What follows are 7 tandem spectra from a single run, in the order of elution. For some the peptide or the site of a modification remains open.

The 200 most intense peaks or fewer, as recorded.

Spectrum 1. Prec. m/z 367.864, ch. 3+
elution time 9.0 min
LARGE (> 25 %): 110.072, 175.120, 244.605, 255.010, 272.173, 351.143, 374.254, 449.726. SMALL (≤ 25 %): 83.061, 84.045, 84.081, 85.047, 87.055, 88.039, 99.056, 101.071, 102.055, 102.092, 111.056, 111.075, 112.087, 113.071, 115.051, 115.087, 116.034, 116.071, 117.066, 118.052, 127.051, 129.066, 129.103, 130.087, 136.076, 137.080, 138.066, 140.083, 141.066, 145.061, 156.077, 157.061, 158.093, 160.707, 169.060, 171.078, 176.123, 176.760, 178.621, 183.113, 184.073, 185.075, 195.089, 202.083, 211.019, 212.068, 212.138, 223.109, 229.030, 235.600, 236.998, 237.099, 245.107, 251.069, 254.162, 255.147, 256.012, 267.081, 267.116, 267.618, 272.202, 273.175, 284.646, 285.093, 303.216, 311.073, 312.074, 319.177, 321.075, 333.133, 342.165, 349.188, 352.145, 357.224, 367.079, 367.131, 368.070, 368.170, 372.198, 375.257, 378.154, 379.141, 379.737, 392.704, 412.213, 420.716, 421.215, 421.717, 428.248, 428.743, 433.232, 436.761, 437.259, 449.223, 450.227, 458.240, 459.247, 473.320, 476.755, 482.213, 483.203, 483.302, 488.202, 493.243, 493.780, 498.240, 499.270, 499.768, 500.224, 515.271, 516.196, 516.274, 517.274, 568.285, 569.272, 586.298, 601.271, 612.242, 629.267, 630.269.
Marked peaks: y1 +R at 175.120 | y2 +K at 303.216 | y3 +A at 374.254 | y4 +V at 473.320 | y6²⁺ +RE at 379.737 | y7²⁺ +N at 436.761 | y8²⁺ +N at 493.780 | b1 +[+27.9949]-S at 116.034 | b4 +NNR at 500.224 | b5 +E at 629.267 | y1-NH3 at 158.093 | y3-NH3 at 357.224 | y7-NH3²⁺ at 428.248 | b2-H2O at 212.068 | b4-H2O at 482.213 | b5-NH3 at 612.242 | a1 at 88.039 | a2 at 202.083 | a5 at 601.271 | Imm-E-H2O at 84.045 | Imm-K-NH3 at 84.081 | Imm-N at 87.055 | Imm-E at 102.055 | Imm-R-NH3 at 112.087 | Imm-E-H2O 13C at 85.047 | y1 13C at 176.123 | y3 13C at 375.257 | y7²⁺ 13C at 437.259 | b5 13C at 630.269
Possible identities: {"[+27.9949]-SNNREVAKR": "85%", "another sequence or form": "15%"}
Neutral mass: 1100.570 Da
Order not shown by the fragments: none

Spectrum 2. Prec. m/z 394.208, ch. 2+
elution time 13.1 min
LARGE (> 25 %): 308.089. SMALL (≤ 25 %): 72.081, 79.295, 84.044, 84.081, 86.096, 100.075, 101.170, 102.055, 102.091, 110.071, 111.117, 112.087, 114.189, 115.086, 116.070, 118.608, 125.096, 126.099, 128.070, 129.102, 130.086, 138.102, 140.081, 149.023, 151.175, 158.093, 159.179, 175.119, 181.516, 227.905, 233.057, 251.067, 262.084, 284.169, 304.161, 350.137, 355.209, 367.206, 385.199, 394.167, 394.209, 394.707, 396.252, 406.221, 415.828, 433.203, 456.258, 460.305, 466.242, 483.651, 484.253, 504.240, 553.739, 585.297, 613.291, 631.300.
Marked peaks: none
Possible identities: not identified
Neutral mass: 786.401 Da

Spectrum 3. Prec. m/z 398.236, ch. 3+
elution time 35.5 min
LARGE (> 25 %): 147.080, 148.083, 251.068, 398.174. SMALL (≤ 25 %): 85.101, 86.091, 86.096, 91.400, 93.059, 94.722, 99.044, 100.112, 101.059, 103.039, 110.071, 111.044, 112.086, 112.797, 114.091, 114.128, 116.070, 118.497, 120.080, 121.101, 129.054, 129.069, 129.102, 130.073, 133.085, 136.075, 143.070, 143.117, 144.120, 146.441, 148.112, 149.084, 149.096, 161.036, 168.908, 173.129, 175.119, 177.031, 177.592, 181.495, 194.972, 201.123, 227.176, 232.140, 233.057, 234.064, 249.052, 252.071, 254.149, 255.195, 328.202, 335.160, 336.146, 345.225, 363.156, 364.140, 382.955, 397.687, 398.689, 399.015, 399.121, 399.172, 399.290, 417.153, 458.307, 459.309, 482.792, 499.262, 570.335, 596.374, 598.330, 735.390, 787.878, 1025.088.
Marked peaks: y1 +R at 175.119 | y2 +G at 232.140 | y3 +L at 345.225 | y4 +L at 458.307 | y8²⁺ at 482.792 | b4 at 499.262 | b5 +V at 598.330 | b6 +H at 735.390 | y3-NH3 at 328.202 | a2 at 201.123 | a5 at 570.335 | Imm-L/I at 86.096 | Imm-H at 110.071 | Imm-R-NH3 at 112.086 | y4 13C at 459.309
Possible identities: {"[+27.9949]-SLNRVHLLGR": "60%", "S[+27.9949]LNRVHLLGR": "10%", "another sequence or form": "30%"}
Neutral mass: 1191.686 Da

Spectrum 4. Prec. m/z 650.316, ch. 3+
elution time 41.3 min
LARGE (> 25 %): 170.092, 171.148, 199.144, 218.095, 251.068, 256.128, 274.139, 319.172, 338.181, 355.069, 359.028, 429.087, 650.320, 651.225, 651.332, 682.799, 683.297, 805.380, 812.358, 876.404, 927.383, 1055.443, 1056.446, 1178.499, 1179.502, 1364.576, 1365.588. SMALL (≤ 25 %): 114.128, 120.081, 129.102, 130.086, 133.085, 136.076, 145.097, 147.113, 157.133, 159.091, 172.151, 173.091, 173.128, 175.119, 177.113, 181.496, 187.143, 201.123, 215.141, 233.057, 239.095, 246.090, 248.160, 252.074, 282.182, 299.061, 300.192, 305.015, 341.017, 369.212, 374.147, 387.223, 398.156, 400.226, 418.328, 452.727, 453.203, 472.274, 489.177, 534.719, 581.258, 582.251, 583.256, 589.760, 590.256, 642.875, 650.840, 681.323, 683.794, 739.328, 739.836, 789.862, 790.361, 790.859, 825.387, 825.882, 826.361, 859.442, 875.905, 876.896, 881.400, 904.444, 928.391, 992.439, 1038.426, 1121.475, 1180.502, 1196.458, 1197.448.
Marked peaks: y1 +R at 175.119 | y3 +GS at 319.172 | y5 +FD at 581.258 | y9 at 992.439 | y10 +E at 1121.475 | y11 +G at 1178.499 | y11²⁺ at 589.760 | y12 +W at 1364.576 | y12²⁺ at 682.799 | y13²⁺ +L at 739.328 | y14²⁺ +T at 789.862 | y15²⁺ +A at 825.387 | y16²⁺ +T at 875.905 | b2 +VV at 199.144 | b3 +T at 300.192 | b5 +AT at 472.274 | b3-H2O at 282.182 | a2 at 171.148 | parent³⁺ at 650.320 | TAT-H2O internal at 256.128 | TAT internal at 274.139 | TATL internal at 387.223 | Imm-F at 120.081 | Imm-W at 159.091 | a2 13C at 172.151 | y11²⁺ 13C at 590.256 | y12²⁺ 13C at 683.297 | y12²⁺ 13C2 at 683.794 | y13²⁺ 13C at 739.836 | y14²⁺ 13C at 790.361 | y14²⁺ 13C2 at 790.859 | y15²⁺ 13C at 825.882 | y16²⁺ 13C at 876.404 | y11 13C at 1179.502 | y11 13C2 at 1180.502 | y12 13C at 1365.588
Possible identities: {"VVTATLWGED[-18.0106]ADKFDGSR": "40%", "VVTATLWGEDAD[-18.0106]KFDGSR": "40%", "VVTATLWGEDADKFD[-18.0106]GSR": "10%"}
Neutral mass: 1947.926 Da

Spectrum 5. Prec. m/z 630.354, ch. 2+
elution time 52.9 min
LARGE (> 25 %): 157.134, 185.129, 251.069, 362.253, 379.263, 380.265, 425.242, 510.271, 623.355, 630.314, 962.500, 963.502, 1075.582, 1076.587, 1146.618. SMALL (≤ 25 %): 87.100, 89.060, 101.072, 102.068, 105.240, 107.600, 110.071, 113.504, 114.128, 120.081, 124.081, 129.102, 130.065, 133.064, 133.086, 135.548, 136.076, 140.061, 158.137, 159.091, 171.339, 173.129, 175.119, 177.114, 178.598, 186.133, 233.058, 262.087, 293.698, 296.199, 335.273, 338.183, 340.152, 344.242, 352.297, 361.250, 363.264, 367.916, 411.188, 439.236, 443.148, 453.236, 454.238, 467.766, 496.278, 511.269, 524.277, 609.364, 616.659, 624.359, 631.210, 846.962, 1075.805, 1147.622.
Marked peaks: y1 +R at 175.119 | y2 +Y at 338.183 | y3 +T at 439.236 | y4 +A at 510.271 | y5 +I at 623.355 | y8 +D[-18.0106]LE at 962.500 | y9 +L at 1075.582 | y10 +A at 1146.618 | b2 +LA at 185.129 | a2 at 157.134 | D[-18.0106]LE internal at 340.152 | LD[-18.0106]LE internal at 453.236 | Imm-Y at 136.076 | a2 13C at 158.137 | b2 13C at 186.133 | LD[-18.0106]LE internal 13C at 454.238 | y5 13C at 624.359 | y8 13C at 963.502 | y9 13C at 1076.587 | y10 13C at 1147.622
Possible identities: {"LALD[-18.0106]LEIATYR": "75%", "LALD[-18.0106]IEIATYR": "15%", "another sequence or form": "10%"}
Neutral mass: 1258.693 Da

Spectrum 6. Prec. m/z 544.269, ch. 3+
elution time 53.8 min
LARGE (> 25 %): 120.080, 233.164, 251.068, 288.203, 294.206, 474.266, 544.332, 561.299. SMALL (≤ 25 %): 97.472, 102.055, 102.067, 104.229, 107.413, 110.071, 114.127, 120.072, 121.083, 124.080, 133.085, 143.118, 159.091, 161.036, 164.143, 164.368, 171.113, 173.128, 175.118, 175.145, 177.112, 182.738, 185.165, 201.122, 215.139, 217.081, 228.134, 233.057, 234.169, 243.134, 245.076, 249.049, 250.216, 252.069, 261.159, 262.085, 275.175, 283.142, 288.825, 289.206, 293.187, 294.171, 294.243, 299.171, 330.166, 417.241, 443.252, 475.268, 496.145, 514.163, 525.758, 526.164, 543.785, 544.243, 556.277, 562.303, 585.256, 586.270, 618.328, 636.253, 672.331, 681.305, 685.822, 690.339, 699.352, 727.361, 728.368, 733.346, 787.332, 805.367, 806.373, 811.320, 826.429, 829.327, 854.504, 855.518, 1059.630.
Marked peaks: y1 +R at 175.118 | y2 +I at 288.203 | y3 +E at 417.241 | y4 +G at 474.266 | y5 +S at 561.299 | y6 +E at 690.339 | y7 +D at 805.367 | y12²⁺ at 685.822 | b2 +LF at 261.159 | b6 at 727.361 | b7 +V at 826.429 | y6-H2O at 672.331 | a2 at 233.164 | SL-CO internal at 173.128 | SL internal at 201.122 | EI-CO internal at 215.139 | ES internal at 217.081 | EI internal at 243.134 | DE internal at 245.076 | Imm-E at 102.055 | Imm-F at 120.080 | Imm-F 13C at 121.083 | a2 13C at 234.169 | y2 13C at 289.206 | y4 13C at 475.268 | y5 13C at 562.303 | b6 13C at 728.368 | y7 13C at 806.373
Possible identities: {"LFSLELVDESGEIR, carrying an aluminium ion in place of three protons (+23.958 Da) at an undetermined site": "90%"}
Neutral mass: 1629.785 Da

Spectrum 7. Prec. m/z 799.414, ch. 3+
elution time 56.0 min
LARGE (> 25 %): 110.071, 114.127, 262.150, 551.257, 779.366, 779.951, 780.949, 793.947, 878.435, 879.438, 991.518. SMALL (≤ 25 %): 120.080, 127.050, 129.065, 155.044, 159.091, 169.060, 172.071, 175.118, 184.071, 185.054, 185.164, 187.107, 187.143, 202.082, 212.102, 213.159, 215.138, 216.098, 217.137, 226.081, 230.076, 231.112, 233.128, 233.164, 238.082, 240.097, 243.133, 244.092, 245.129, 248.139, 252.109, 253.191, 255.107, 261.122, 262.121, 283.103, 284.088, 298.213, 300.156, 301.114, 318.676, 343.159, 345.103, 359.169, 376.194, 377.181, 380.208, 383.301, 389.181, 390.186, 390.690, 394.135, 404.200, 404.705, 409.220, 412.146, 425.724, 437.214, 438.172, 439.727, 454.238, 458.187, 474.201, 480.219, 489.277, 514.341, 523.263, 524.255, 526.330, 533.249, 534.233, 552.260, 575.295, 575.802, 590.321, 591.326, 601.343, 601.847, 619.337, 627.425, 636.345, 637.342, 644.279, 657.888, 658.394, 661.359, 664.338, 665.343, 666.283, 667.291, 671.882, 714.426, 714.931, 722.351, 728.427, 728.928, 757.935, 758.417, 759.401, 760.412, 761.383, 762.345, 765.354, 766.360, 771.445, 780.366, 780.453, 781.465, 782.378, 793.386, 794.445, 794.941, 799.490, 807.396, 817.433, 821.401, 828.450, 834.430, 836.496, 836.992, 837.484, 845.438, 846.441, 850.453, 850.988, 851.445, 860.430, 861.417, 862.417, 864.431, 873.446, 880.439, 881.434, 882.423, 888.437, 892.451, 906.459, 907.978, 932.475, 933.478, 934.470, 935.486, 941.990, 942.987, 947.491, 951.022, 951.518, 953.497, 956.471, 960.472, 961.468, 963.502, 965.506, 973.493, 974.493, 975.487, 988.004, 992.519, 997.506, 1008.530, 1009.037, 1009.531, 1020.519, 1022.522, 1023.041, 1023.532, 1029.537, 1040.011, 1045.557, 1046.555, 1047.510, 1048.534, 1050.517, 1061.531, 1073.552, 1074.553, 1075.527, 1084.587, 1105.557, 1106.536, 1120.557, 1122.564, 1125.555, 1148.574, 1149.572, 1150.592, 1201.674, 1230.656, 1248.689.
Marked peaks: y1 +R at 175.118 | y2 +S at 262.150 | y3 +N at 376.194 | y4 +F at 523.263 | y9 at 1047.510 | y20²⁺ at 1148.574 | b6 at 664.338 | b7 +P at 761.383 | y3-NH3 at 359.169 | b2-NH3²⁺ at 120.080 | a6 at 636.345 | b6 13C at 665.343
Possible identities: {"VRTYSGPM[+15.9949]NKVVQALDPFNSR isolated at M+1": "30%", "another sequence or form": "70%"}
Neutral mass: 2395.220 Da (M+1 peak)

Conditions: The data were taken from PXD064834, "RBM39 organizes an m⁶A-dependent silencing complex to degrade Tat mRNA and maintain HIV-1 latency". Species of origin: Homo sapiens. RNA pull-down with biotinylated probes on streptavidin agarose from J-Lat 10.6 lysates; SDS-PAGE with silver staining; gel bands excised and digested in-gel; LC-MS/MS on an Orbitrap Fusion Lumos. Experimental condition: strain: J-Lat 10.6 (latently HIV-1-infected Jurkat); material: cell lysate; extract: RNA pull-down eluate. Protease: trypsin. MS2 spectra: HCD, acquired on Orbitrap Fusion Lumos.